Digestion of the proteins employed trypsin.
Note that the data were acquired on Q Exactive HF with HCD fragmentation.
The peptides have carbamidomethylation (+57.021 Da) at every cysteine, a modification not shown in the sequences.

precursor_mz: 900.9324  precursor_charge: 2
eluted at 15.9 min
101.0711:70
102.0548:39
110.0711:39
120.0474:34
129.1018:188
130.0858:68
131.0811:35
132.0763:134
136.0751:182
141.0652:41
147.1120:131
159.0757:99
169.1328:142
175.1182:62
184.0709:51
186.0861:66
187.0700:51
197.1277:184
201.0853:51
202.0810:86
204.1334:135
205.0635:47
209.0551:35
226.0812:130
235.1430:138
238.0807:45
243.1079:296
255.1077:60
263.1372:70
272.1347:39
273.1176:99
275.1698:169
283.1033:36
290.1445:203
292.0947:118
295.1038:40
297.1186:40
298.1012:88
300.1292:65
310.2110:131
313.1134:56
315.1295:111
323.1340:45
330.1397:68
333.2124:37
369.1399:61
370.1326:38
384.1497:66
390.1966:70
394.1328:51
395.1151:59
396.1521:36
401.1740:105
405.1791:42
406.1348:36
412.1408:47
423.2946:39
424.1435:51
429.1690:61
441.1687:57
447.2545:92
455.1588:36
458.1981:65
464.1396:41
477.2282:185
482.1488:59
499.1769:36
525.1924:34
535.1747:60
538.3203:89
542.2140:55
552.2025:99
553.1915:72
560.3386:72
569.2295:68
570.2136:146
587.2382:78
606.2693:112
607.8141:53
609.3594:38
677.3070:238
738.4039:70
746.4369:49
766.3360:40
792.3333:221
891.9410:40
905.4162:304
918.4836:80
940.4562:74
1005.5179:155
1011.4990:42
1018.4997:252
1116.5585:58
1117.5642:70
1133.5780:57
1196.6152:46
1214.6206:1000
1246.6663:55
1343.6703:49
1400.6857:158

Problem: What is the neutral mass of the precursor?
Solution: 1799.850 Da = 2 × (m/z − 1.00728).

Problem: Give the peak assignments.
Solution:
mz,ion
147.1120,y1 +K
204.1334,y2 +G
275.1698,y3 +A
390.1966,y4 +D
477.2282,y5 +S
606.2693,y6 +E
677.3070,y7 +A
792.3333,y8 +D
905.4162,y9 +L
1018.4997,y10 +I
1117.5642,y11 +V
1214.6206,y12 +P
607.8141,y12(2+)
1343.6703,y13 +E
1400.6857,y14 +G
159.0757,b2 +AS
273.1176,b3 +N
401.1740,b4 +Q
458.1981,b5 +G
587.2382,b6 +E
129.1018,y1-H2O
130.0858,y1-NH3
1196.6152,y12-H2O
141.0652,b2-H2O
255.1077,b3-H2O
384.1497,b4-NH3
441.1687,b5-NH3
569.2295,b6-H2O
570.2136,b6-NH3
766.3360,b8-NH3
131.0811,a2
169.1328,int PV-CO
184.0709,int SN-H2O
186.0861,int QG
187.0700,int GE
197.1277,int PV
201.0853,int AE
202.0810,int SN
243.1079,int NQ
297.1186,int QGE-H2O
300.1292,int NQG
310.2110,int PVI
315.1295,int QGE
330.1397,int SNQ
423.2946,int PVIL
429.1690,int NQGE
538.3203,int PVILD
609.3594,int PVILDA
101.0711,imm(Q)
102.0548,imm(E)

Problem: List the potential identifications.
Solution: ASNQGEPVILDAESDAGK, firm

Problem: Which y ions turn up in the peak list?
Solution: y1, y2, y3, y4, y5, y6, y7, y8, y9, y10, y11, y12, y13 and y14.

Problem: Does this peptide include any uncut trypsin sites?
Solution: No missed sites.

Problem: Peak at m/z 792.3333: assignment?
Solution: m/z 792.3333 is y8: the last 8 residues (DAESDAGK), charge 1+.